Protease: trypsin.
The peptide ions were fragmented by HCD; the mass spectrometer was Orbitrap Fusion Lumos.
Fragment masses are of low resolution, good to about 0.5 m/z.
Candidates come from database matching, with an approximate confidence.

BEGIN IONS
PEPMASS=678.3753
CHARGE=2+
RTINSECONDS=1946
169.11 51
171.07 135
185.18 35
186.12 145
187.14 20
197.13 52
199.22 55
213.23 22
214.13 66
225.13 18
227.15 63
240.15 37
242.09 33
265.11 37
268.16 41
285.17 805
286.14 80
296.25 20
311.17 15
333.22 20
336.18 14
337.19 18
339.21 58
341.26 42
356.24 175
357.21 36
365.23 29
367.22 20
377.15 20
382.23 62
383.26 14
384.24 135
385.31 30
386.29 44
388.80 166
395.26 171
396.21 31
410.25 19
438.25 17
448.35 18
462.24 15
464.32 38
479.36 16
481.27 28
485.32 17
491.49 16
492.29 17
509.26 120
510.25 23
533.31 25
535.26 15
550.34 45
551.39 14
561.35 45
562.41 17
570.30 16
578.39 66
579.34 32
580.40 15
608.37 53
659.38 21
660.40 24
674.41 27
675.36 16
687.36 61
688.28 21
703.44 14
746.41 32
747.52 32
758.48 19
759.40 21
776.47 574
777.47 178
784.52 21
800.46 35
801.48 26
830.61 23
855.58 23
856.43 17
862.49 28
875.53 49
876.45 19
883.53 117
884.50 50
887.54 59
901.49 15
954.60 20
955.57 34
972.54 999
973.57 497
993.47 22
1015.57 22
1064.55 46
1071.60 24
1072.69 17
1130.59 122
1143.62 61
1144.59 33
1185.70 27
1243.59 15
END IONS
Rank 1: AVNVPVPAVNPAHA (99%)
Modifications: none
Calculated mass: 1354.7357 Da
Precursor mass error: +0.2 ppm
Explained intensity: 65%
Backbone bonds with an ion: 9 of 13
Residues whose order the peaks leave open: A1-V2, P7-A8, P11-A12, H13-A14
Annotated peaks:
* 972.54 = y10
* 285.17 = b3
* 776.47 = y8
* 973.57 = y10 iso1
* 777.47 = y8 iso1
* 356.24 = a4
* 395.26 = y4
* 388.80 = y8++
* 171.07 = b2
* 384.24 = b4
* 509.26 = y5
* 227.15 = y2
* 608.37 = y6
* 875.53 = y9
* 268.16 = b3-NH3
* 464.32 = b5-NH3
* 955.57 = y10-NH3
* 396.21 = y4 iso1
* 385.31 = b4 iso1
* 481.27 = b5
* 1185.70 = y12
* 660.40 = b7-NH3
* 1071.60 = y11
* 510.25 = y5 iso1
* 659.38 = b7-H2O
* 759.40 = y8-NH3
* 876.45 = y9 iso1
* 1072.69 = y11 iso1